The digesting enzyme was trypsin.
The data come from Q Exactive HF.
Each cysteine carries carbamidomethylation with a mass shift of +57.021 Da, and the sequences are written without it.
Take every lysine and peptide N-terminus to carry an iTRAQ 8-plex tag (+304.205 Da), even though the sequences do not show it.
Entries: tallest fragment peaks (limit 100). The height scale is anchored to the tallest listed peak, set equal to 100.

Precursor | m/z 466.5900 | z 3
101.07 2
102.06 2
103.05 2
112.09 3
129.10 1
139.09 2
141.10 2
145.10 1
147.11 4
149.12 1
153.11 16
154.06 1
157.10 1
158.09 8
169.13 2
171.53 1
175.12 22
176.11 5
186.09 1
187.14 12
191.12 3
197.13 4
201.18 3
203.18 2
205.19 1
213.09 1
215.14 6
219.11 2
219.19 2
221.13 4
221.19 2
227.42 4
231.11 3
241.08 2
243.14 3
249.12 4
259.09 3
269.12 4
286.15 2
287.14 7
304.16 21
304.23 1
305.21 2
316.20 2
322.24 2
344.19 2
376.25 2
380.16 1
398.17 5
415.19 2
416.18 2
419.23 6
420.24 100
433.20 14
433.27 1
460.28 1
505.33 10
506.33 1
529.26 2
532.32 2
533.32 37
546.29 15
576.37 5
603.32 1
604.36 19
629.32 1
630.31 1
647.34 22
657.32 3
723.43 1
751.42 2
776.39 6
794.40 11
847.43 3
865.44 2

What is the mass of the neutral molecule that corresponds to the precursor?
1396.748 Da, calculated as (m/z − 1.00728) × 3.

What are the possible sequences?
- DLAFTLEER - firm, 99%

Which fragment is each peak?
y1 (175.12), y2 (304.16), y3 (433.20), y4 (546.29), y5 (647.34), y6 (794.40), y7 (865.44), b1 (420.24), b2 (533.32), b3 (604.36), b4 (751.42), y1-17 (158.09), y2-18 (286.15), y2-17 (287.14), y3-18 (415.19), y3-17 (416.18), y4-17 (529.26), y5-18 (629.32), y5-17 (630.31), y6-18 (776.39), y7-18 (847.43), a2 (505.33), a3 (576.37), a4 (723.43), internal-TL-28 (187.14), internal-AF-28 (191.12), internal-TL-18 (197.13), internal-TL (215.14), internal-AF (219.11), internal-FT-28 (221.13), internal-FT-18 (231.11), internal-EE-18 (241.08), internal-LE (243.14), internal-FT (249.12), internal-EE (259.09), E immonium (102.06), R-17 immonium (112.09), cleaved tag (305.21)